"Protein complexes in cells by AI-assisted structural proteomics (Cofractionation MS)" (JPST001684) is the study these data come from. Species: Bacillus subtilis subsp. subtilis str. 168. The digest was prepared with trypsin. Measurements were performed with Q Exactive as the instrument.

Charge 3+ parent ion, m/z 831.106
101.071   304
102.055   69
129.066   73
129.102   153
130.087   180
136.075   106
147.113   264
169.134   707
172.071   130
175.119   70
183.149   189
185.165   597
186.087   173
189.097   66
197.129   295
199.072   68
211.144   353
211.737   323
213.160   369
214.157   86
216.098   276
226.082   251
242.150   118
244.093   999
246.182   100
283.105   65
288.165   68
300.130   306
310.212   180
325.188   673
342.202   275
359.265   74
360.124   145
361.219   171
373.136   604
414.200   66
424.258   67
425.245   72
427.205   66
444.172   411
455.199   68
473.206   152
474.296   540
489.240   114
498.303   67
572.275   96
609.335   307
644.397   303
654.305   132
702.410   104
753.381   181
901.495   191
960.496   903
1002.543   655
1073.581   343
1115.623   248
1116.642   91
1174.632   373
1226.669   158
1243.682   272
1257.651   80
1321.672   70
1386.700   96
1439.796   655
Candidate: NEEAPLVNGQPVQLTEQGIDLVK
ID confidence: very strong
PTMs: none | Formula: C108H179N29O38 | Theoretical neutral mass: 2490.2966 Da | Share of listed intensity explained: 75% | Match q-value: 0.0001 | From protein: DNA repair protein RecN (recN, P17894) | Location: 406-428 | Observed mass: 2490.296 Da
Matched peaks: 147.113 is y1, 246.182 is y2, 359.265 is y3, 474.296 is y4, 644.397 is y6, 901.495 is y8, 1002.543 is y9, 1115.623 is y10, 1243.682 is y11, 1439.796 is y13, 244.093 is b2, 373.136 is b3, 444.172 is b4, 654.305 is b6, 753.381 is b7, 129.102 is y1-H2O, 130.087 is y1-NH3, 1226.669 is y11-NH3, 226.082 is b2-H2O, 216.098 is a2, 169.134 is int. PV-CO, 172.071 is int. NG, 183.149 is int. PL-CO, 185.165 is int. LV-CO, 186.087 is int. GQ, 197.129 is int. PV, 211.144 is int. PL, 213.160 is int. LV, 242.150 is int. QL, 300.130 is int. NGQ, 310.212 is int. PLV, 325.188 is int. QPV, 342.202 is int. IDL, 414.200 is int. QGID, 424.258 is int. PLVN, 609.335 is int. PLVNGQ, 101.071 is imm(Q), 102.055 is imm(E)